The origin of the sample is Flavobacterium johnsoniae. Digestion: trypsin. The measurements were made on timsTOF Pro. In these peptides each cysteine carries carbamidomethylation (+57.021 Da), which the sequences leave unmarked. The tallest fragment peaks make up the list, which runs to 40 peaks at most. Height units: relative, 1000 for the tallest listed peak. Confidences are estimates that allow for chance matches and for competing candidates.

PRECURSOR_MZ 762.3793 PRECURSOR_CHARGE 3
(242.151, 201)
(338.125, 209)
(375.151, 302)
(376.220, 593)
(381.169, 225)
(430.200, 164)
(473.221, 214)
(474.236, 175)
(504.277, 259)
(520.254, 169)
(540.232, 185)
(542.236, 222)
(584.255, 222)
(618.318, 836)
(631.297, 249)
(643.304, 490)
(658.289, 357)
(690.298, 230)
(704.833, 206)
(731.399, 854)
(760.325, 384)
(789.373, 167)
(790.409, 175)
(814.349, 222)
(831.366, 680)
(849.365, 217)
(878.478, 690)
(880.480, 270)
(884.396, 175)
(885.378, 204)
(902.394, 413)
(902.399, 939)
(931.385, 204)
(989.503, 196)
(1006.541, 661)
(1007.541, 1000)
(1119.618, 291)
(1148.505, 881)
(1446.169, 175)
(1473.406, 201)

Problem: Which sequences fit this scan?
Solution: MQNVSEAAAYTLQFINQTQK
Assignment confidence: very strong, 99%
Other possibilities: -

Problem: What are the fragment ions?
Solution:
internal LQ	242.151
y3	376.220
b4	473.221
y4	504.277
b5-H2O	542.236
y5	618.318
y6	731.399
b7	760.325
y14-NH3++	790.409
b8-NH3	814.349
b8	831.366
y7	878.478
b9-H2O	884.396
b9-NH3	885.378
b9	902.399
y8-NH3	989.503
y8	1006.541
y9	1119.618
b11-H2O	1148.505

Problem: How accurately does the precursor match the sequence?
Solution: The m/z calculates to 762.3792, so the error is +0.1 ppm.